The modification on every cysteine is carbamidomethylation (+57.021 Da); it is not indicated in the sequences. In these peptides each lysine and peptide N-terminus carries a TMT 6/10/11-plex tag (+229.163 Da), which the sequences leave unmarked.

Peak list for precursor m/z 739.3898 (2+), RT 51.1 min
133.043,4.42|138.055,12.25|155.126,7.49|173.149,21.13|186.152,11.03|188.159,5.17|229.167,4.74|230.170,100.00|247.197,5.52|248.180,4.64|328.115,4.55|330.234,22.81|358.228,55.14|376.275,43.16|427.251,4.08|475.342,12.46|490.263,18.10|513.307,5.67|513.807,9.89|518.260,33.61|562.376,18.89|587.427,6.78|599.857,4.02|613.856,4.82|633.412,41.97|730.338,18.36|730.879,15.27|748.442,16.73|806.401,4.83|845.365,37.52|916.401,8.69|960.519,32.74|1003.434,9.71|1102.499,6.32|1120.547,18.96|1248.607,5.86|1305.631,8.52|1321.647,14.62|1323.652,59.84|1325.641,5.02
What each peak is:
376.275 y1
475.342 y2
562.376 y3
633.412 y4
748.442 y5
960.519 y7
1120.547 y8
358.228 b1
518.260 b2
730.338 b4
845.365 b5
916.401 b6
1003.434 b7
1102.499 b8
330.234 a1
490.263 a2
730.879 prec-NH3++
328.115 internal PDD
133.043 imm. C(cam)
230.170 intact tag
Proposed peptides: {"QCPDDASVK": 0.99}
Modified residues: only the fixed ones
Elemental formula: C56[13C]8H106N14[15N]2O21S
Theoretical neutral mass: 1476.7648 Da
Error: +0.2 ppm
Cleavages seen: 7 of 8
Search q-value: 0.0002
Termini: one end was not made by the enzyme

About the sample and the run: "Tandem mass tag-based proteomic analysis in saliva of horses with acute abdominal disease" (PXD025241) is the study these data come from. Species of origin: Equus caballus. Cleavage enzyme: trypsin. MS instrument: Q Exactive Plus.